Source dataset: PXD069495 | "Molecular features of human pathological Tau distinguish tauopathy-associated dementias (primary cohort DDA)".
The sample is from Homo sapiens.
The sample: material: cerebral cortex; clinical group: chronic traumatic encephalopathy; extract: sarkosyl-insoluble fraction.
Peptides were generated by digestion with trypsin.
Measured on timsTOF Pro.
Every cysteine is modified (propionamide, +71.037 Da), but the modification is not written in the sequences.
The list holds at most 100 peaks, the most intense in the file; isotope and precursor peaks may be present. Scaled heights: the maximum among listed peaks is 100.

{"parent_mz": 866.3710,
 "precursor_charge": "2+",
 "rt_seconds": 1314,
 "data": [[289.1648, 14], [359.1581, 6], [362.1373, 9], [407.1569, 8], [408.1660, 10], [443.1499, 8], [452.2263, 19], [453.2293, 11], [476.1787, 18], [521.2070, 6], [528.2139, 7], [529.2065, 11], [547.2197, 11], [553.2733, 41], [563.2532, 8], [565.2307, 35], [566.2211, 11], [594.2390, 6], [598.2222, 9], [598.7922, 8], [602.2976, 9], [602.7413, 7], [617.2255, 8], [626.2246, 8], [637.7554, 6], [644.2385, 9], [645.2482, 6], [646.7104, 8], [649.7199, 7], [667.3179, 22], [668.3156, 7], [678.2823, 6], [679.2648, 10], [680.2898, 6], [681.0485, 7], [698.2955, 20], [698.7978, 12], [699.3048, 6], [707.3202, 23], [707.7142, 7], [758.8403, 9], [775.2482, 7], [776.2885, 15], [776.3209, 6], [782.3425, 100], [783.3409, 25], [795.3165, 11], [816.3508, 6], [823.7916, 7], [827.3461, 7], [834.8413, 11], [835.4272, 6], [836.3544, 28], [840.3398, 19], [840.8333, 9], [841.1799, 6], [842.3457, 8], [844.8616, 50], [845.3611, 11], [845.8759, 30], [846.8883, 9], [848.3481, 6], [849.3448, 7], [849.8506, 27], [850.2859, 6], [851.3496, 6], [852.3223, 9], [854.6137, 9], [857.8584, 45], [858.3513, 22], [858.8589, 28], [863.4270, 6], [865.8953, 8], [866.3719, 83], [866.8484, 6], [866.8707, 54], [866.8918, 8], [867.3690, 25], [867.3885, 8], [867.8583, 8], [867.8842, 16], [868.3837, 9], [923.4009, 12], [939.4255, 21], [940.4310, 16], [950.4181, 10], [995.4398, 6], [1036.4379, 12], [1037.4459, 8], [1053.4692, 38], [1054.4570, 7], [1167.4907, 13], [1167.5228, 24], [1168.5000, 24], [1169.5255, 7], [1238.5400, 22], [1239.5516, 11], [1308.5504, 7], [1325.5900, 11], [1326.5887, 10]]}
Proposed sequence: GDFSSANNR[Deamidated]DNTYNR (confidence 90%)
Mods: citrullination on R9
Chemical formula: C69H102N24O29
Monoisotopic mass: 1730.7245 Da
Mass error: +1.7 ppm
Backbone bonds with an ion: 10 of 14
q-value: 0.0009
Observed mass: 1730.727 Da
Order taken from the database: G1-S4, N14-R15
Assignments: y2 (289.1648), y3 (452.2263), y4 (553.2733), y5 (667.3179), y6 (782.3425), y7 (939.4255), y8 (1053.4692), y9 (1167.5228), y10 (1238.5400), y11 (1325.5900), b4 (407.1569), b6 (565.2307), b7 (679.2648), y8-NH3 (1036.4379), y11-NH3 (1308.5504), y12-NH3^2 (698.2955), b5-H2O (476.1787), b6-H2O (547.2197), b8-NH3 (776.2885), precursor-NH3^2 (857.8584), precursor^2 (866.3719), y3 M+1 (453.2293), y5 M+1 (668.3156), y12-NH3^2 M+1 (698.7978), y12-NH3^2 M+2 (699.3048), y6 M+1 (783.3409), precursor^2 M+1 (866.8707), precursor^2 M+2 (867.3690), y7 M+1 (940.4310), y8-NH3 M+1 (1037.4459), y10 M+1 (1239.5516), y11 M+1 (1326.5887)